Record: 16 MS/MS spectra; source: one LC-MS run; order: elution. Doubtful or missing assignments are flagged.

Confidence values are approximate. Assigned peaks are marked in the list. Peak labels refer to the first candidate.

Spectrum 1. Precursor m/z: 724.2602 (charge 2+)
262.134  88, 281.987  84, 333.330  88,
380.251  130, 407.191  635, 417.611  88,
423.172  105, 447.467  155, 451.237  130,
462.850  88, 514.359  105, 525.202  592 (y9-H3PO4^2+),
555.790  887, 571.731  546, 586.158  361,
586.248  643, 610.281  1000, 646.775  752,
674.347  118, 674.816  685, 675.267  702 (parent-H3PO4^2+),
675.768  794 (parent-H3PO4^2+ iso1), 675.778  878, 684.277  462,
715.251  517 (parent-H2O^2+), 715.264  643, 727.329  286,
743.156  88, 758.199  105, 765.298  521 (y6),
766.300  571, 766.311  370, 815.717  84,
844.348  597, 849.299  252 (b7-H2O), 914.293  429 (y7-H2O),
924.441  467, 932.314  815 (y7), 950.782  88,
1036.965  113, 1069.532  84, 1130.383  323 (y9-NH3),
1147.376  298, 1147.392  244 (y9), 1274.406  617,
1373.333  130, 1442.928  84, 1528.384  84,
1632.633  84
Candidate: YHSQS[Phospho]PSMC[Carbamidomethyl]DR
Chance of being right: 80%
Lower-ranked matches: YHS[Phospho]QSPSMC[Carbamidomethyl]DR (10%)

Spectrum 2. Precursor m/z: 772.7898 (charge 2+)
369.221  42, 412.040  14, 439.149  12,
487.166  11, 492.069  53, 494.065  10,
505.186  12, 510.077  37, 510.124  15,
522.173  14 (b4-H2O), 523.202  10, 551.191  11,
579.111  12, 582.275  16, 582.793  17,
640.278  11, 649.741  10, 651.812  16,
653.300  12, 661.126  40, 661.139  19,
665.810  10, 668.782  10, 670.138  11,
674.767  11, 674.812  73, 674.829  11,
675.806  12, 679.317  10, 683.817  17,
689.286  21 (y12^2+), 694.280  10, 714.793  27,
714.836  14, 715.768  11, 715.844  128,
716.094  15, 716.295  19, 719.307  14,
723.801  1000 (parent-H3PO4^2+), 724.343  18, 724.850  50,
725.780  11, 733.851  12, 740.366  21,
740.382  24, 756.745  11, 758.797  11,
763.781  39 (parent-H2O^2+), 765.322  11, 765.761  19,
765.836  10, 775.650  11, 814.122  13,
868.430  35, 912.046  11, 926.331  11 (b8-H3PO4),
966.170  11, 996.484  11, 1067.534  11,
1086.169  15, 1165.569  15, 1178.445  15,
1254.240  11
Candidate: S[Phospho]RSESETS[Phospho]TMAAK
Chance of being right: 20%
Lower-ranked matches: S[Phospho]RS[Phospho]ESETSTMAAK (15%); S[Phospho]RSES[Phospho]ETSTMAAK (10%); S[Phospho]RSESET[Phospho]STMAAK (5%)

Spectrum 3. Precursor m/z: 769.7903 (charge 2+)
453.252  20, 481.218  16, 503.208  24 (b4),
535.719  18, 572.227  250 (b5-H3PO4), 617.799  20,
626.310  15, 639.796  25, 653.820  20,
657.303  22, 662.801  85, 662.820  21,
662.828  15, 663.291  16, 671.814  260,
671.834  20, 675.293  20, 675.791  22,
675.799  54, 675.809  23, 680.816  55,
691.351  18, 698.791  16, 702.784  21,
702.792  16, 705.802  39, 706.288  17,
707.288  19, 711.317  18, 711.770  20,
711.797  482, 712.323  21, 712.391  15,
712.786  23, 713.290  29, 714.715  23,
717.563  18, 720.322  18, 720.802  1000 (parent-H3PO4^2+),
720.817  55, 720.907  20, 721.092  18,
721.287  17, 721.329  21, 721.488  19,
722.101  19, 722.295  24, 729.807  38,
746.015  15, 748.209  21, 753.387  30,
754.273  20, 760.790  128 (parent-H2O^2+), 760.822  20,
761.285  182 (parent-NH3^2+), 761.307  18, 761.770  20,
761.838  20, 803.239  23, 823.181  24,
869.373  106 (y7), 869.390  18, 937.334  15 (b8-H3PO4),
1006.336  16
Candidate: GREC[Carbamidomethyl]S[Phospho]PTS[Phospho]SLER
Chance of being right: 50%
Lower-ranked matches: GREC[Carbamidomethyl]S[Phospho]PTSS[Phospho]LER (25%); GREC[Carbamidomethyl]S[Phospho]PT[Phospho]SSLER (15%)

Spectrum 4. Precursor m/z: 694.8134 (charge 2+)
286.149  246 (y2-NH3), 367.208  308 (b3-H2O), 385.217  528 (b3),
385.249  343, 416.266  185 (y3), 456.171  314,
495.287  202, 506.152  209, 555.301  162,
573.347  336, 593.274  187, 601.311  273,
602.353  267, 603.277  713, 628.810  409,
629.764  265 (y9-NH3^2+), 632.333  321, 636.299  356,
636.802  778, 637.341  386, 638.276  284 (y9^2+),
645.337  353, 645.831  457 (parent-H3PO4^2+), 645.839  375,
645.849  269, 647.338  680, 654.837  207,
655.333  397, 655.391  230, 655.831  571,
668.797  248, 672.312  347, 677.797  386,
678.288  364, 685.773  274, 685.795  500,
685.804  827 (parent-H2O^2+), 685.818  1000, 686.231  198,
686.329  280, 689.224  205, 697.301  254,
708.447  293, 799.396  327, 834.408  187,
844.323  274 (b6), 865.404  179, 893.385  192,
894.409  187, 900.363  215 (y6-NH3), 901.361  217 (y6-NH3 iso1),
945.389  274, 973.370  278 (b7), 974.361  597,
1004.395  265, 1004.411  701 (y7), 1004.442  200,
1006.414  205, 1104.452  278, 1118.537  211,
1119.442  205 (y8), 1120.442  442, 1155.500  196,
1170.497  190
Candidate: IRDSEY[Phospho]EIQR
Chance of being right: 95%
Lower-ranked matches: IRDS[Phospho]EYEIQR (5%)

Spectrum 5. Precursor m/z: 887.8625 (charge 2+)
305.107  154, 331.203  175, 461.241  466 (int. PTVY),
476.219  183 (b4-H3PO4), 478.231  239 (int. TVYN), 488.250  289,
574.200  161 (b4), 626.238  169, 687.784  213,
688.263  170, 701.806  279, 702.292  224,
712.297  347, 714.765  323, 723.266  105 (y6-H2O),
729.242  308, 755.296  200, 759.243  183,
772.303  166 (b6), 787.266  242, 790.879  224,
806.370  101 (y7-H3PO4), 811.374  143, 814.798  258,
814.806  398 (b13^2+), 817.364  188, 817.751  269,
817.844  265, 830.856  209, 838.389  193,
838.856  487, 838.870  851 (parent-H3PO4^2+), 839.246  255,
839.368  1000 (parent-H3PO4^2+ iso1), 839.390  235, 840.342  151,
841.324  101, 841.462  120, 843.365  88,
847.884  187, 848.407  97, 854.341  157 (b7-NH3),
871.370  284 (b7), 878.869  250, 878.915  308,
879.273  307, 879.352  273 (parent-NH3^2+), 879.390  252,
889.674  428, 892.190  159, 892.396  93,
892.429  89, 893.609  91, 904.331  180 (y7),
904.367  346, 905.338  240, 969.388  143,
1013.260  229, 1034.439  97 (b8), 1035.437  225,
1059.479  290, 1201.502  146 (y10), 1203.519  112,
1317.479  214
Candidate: YRSS[Phospho]PTVYNS[Phospho]PTDK
Chance of being right: 50%
Lower-ranked matches: YRSS[Phospho]PTVYNSPT[Phospho]DK (10%); Y[Phospho]RSSPTVYNS[Phospho]PTDK (10%); YRS[Phospho]SPTVYNS[Phospho]PTDK (10%)

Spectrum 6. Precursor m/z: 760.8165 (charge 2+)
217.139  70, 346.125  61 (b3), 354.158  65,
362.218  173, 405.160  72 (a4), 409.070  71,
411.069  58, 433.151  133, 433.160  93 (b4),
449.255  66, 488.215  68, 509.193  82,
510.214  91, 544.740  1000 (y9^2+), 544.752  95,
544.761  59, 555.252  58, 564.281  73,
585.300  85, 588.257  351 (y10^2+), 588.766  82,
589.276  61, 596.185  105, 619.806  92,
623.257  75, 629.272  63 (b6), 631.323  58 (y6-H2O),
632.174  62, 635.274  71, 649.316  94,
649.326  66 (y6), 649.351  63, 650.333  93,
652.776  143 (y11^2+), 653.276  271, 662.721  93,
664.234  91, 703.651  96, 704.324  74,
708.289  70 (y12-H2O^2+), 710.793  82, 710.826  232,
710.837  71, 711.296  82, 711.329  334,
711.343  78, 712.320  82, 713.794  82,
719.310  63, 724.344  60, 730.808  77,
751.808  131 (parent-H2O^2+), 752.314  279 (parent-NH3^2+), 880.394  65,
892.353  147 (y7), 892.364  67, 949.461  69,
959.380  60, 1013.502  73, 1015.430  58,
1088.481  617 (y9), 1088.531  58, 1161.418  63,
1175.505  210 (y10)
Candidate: SEESPVY[Phospho]SNSSVR
Chance of being right: 90%

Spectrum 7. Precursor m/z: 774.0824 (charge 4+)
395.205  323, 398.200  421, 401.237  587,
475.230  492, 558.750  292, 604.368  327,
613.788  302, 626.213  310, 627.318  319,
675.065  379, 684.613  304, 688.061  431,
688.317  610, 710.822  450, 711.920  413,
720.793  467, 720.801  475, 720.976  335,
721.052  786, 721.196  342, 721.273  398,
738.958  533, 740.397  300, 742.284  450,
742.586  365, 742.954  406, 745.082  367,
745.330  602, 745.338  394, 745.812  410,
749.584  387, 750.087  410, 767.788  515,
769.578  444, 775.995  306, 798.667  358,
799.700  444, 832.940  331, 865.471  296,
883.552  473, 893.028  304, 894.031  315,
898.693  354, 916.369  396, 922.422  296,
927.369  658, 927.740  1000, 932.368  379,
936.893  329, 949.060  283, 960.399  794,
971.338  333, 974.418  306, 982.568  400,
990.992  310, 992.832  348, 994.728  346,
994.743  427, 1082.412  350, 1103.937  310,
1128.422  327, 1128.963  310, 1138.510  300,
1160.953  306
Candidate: no peptide assigned

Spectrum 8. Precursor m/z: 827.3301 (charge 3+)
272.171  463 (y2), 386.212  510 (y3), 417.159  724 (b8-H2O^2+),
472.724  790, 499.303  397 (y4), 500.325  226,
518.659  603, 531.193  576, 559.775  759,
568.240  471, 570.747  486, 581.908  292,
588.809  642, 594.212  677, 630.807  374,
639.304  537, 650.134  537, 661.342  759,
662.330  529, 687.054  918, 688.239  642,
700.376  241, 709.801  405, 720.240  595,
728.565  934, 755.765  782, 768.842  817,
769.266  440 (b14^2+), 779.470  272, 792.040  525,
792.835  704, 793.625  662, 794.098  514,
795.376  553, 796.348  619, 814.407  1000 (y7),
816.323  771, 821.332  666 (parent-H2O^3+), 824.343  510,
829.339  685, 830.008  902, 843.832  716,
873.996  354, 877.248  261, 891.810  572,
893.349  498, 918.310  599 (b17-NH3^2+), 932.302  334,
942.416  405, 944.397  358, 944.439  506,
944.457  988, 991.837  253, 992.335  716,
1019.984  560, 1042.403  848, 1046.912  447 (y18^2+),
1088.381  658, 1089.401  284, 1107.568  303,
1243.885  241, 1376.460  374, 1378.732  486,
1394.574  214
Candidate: GRSSESSC[Carbamidomethyl]GVDGDY[Phospho]EDAELNPR
Chance of being right: 35%
Lower-ranked matches: GRSSES[Phospho]SC[Carbamidomethyl]GVDGDYEDAELNPR (15%); GRSS[Phospho]ESSC[Carbamidomethyl]GVDGDYEDAELNPR (15%); GRS[Phospho]SESSC[Carbamidomethyl]GVDGDYEDAELNPR (15%)

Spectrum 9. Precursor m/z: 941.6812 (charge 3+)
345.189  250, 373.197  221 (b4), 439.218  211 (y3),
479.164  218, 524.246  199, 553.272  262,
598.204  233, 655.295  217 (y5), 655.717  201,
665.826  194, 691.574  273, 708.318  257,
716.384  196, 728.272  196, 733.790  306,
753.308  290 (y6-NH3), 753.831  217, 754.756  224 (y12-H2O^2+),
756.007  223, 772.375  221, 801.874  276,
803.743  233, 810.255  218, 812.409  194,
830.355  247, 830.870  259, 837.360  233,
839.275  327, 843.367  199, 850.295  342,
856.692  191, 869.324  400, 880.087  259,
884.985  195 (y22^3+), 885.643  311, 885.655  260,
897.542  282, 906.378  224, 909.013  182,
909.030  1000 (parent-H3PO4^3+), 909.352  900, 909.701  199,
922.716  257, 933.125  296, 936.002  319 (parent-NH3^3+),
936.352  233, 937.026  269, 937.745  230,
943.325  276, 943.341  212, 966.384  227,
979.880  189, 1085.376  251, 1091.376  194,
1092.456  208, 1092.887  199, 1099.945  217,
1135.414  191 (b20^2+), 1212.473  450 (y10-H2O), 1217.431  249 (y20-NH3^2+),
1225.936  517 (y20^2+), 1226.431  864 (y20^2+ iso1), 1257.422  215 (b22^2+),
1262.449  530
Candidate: GLMAGGRPEGQY[Phospho]S[Phospho]EDEDTDTDEYK
Chance of being right: 30%
Lower-ranked matches: GLMAGGRPEGQYS[Phospho]EDEDT[Phospho]DTDEYK (10%); GLMAGGRPEGQY[Phospho]SEDEDT[Phospho]DTDEYK (10%); GLMAGGRPEGQYS[Phospho]EDEDTDTDEY[Phospho]K (5%)

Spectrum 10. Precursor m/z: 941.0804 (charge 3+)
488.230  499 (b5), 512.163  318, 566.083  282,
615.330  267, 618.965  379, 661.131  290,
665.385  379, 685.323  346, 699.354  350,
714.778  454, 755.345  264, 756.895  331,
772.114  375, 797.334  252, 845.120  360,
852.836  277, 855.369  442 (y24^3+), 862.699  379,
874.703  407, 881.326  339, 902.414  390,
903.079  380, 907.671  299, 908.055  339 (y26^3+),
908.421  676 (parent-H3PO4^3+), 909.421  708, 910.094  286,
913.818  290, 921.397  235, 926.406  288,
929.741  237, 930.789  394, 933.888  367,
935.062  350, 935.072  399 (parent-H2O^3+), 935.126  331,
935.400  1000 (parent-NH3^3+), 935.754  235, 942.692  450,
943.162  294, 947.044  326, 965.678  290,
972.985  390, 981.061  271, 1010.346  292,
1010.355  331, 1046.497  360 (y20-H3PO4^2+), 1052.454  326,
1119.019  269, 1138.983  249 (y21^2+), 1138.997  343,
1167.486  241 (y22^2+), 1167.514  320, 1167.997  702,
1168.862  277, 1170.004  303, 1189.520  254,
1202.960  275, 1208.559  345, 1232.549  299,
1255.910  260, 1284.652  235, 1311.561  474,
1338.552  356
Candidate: VTGTEGSSSTLVDY[Phospho]TSTSSTGGS[Phospho]PVRK
Chance of being right: 10%
Lower-ranked matches: VTGTEGSSSTLVDYTSTSS[Phospho]TGGS[Phospho]PVRK (10%); VTGTEGSSSTLVDYTSTS[Phospho]STGGS[Phospho]PVRK (5%); VTGTEGSSSTLVDYTS[Phospho]TSSTGGS[Phospho]PVRK (5%)

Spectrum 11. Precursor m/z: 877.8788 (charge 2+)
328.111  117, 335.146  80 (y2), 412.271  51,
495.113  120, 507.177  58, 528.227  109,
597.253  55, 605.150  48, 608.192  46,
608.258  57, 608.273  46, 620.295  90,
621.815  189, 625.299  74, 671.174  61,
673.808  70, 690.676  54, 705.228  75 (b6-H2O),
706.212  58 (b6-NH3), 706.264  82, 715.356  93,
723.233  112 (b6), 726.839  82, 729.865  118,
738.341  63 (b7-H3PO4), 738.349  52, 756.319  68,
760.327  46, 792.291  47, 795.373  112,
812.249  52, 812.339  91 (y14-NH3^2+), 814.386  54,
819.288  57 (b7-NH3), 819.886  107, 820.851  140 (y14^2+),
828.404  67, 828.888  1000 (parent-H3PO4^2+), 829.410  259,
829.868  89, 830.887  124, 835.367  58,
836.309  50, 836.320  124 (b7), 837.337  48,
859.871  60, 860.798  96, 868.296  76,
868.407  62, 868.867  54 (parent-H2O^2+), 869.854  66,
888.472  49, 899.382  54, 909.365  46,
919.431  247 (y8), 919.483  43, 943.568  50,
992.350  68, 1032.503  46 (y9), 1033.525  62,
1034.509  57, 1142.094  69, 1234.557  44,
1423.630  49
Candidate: NDS[Phospho]PTQIPVSSDVC[Carbamidomethyl]R
Chance of being right: 80%
Lower-ranked matches: NDSPT[Phospho]QIPVSSDVC[Carbamidomethyl]R (5%)

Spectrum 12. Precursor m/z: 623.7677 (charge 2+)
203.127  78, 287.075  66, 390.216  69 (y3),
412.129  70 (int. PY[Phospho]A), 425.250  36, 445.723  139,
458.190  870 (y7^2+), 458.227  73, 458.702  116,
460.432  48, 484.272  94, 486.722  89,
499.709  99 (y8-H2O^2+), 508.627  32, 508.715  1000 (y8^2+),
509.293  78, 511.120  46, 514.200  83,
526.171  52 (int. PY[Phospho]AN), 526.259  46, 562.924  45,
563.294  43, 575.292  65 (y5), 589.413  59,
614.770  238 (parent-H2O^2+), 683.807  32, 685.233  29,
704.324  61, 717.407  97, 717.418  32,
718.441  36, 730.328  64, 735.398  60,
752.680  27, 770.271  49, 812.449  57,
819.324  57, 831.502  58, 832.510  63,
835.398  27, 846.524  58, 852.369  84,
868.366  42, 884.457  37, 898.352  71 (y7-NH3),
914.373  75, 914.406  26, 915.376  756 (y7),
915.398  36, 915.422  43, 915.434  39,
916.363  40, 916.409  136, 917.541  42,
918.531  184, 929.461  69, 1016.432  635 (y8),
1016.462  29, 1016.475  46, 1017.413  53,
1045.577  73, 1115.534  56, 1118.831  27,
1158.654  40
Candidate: MVTPY[Phospho]ANGWK
Chance of being right: 85%

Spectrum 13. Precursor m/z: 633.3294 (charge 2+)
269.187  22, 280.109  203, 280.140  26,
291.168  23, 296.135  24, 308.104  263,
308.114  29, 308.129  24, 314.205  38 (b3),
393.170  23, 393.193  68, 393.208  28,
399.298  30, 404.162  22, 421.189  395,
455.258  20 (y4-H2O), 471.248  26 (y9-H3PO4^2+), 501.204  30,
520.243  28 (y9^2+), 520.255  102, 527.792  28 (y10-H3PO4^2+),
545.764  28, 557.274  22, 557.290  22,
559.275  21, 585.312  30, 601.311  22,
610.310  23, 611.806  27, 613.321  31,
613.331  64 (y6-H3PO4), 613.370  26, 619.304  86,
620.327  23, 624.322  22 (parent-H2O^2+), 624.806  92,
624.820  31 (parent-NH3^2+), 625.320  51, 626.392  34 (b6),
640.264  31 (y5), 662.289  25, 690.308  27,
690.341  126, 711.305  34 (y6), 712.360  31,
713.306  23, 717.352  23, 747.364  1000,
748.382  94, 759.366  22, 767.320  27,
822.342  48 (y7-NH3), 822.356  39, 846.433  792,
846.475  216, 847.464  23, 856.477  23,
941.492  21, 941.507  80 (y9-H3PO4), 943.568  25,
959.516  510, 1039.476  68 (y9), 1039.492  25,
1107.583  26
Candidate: ILSLQAS[Phospho]PTQK
Chance of being right: 80%
Lower-ranked matches: ILSLQASPT[Phospho]QK (10%)
Probably co-isolated: C[Carbamidomethyl]FIVGADNVGSK [z=2] - b2 308.10, b3 421.19, b4 520.26, y6 619.30, y7 690.34, y8 747.36, y9 846.43, y10 959.52

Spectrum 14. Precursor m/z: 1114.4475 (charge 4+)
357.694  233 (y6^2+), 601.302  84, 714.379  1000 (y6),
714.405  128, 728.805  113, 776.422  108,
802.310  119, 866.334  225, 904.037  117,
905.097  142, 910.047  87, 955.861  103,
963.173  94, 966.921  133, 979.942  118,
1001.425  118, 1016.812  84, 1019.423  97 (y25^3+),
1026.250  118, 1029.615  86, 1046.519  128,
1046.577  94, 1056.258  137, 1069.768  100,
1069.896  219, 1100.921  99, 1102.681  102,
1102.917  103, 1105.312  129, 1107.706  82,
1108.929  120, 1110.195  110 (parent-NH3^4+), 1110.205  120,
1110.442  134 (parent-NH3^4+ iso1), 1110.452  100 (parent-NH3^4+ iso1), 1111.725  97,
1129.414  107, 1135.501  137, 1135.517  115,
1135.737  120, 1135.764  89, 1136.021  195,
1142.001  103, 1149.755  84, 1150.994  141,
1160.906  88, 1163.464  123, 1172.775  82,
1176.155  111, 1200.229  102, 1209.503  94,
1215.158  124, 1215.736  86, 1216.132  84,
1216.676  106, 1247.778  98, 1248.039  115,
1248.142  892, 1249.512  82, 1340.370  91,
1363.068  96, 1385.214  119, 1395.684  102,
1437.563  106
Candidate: EADEEGGENGPADQGFQPQEEEEREDS[Phospho]DTEEQVPEALER
Chance of being right: 30%
Lower-ranked matches: EADEEGGENGPADQGFQPQEEEEREDSDT[Phospho]EEQVPEALER (25%)

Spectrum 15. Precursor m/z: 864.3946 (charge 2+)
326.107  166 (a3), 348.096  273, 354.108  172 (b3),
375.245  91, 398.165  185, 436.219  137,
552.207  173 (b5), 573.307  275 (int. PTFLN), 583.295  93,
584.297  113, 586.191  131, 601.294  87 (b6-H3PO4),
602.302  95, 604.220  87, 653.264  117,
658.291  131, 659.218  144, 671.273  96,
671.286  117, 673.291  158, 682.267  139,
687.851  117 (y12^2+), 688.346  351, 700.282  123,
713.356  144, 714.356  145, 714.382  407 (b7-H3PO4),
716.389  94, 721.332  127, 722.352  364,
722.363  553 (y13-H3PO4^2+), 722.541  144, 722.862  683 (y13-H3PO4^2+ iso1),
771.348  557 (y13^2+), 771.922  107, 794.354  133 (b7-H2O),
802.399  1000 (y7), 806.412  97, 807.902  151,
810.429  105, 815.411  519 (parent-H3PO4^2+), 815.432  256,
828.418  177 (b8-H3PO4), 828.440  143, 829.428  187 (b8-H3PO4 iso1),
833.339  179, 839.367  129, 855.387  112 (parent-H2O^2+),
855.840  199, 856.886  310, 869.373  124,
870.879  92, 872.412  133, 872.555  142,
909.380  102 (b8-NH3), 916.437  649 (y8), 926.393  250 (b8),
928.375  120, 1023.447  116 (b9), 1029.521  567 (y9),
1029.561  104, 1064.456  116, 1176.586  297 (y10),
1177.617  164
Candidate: SVS[Phospho]PTFLNPSDENLK
Chance of being right: 98%

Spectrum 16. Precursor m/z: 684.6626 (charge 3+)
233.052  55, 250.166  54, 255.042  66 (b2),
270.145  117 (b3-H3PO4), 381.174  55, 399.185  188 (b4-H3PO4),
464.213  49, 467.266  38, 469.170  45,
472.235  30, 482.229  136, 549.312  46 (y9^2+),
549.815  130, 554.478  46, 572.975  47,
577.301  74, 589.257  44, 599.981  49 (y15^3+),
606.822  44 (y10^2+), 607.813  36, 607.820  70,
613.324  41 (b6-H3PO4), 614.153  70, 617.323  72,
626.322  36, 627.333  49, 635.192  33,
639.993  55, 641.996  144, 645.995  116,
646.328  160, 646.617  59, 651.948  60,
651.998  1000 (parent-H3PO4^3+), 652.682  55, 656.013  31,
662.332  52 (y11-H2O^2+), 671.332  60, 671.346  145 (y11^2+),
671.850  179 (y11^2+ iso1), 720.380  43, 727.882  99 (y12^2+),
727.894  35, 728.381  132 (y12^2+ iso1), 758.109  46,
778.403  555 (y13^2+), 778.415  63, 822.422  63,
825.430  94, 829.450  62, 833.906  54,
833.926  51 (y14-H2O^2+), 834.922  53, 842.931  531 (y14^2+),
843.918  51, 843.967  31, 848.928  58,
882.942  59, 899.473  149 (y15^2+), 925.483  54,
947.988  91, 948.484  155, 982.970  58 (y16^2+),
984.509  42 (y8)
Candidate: SS[Phospho]LETLEDIEENAPLRR
Chance of being right: 70%
Lower-ranked matches: S[Phospho]SLETLEDIEENAPLRR (30%)

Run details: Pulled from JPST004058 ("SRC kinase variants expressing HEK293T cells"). Material from Homo sapiens was analysed. HEK293T cells expressing GFP-fused SRC kinase domain variants were compared with GFP-only control cells. Phosphopeptides were enriched and analysed by phosphoproteomics to study the effects of the variants. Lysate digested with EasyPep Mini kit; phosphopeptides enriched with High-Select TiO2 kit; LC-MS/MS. Recorded for this sample: strain: HEK293T; material: cell lysate; extract: TiO2 phosphopeptide enrichment. Digestion of the proteins employed trypsin.